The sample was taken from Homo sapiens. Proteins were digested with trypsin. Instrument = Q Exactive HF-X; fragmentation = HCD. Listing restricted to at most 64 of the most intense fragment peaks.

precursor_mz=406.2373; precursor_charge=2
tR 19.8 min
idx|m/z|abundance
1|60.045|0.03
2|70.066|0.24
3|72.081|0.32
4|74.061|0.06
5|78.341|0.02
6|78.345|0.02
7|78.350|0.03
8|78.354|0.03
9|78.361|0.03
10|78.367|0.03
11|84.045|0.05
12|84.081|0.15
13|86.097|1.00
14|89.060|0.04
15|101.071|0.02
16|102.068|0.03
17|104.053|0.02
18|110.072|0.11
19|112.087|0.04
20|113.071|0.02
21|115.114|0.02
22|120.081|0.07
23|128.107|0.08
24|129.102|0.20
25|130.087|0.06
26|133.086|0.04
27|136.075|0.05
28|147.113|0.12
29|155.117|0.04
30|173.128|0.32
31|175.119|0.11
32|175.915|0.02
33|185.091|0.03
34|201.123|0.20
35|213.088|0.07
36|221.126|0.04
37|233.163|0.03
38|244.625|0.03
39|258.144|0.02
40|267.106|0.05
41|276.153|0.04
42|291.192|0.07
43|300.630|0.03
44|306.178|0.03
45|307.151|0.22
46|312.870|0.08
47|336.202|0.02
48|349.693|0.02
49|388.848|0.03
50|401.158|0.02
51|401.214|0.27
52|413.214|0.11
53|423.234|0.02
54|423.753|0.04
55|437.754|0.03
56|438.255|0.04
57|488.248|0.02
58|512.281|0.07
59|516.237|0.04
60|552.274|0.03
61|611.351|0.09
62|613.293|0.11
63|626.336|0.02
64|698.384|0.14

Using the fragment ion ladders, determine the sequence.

A neutral mass of 810.460 Da follows from the precursor at m/z 406.2373 with charge 2+.

Reading from the C-terminal end, the y series starts at water plus a proton (19.018):
y1 147.113: +128.095 = K
y2 276.153: +129.040 = E
y3 413.214: +137.061 = H
y4 512.281: +99.067 = V
y5 611.351: +99.070 = V
y6 698.384: +87.033 = S
MH+ exceeds the last y ion by 113.08, corresponding to L/I

For the matched peptide, LSVVHEK, the calculated mass is 810.460 Da. Caveat: nothing in these steps tells L from I.

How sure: almost certain, 99%
Assignments:
147.113 → y1
276.153 → y2
413.214 → y3
512.281 → y4
611.351 → y5
306.178 → y5²⁺
698.384 → y6
349.693 → y6²⁺
201.123 → b2
129.102 → y1-H2O
130.087 → y1-NH3
258.144 → y2-H2O
173.128 → a2
267.106 → internal-HE
336.202 → internal-VVH
423.234 → internal-SVVH
60.045 → Imm-S
72.081 → Imm-V
84.045 → Imm-E-H2O
84.081 → Imm-K-NH3
86.097 → Imm-L/I
110.072 → Imm-H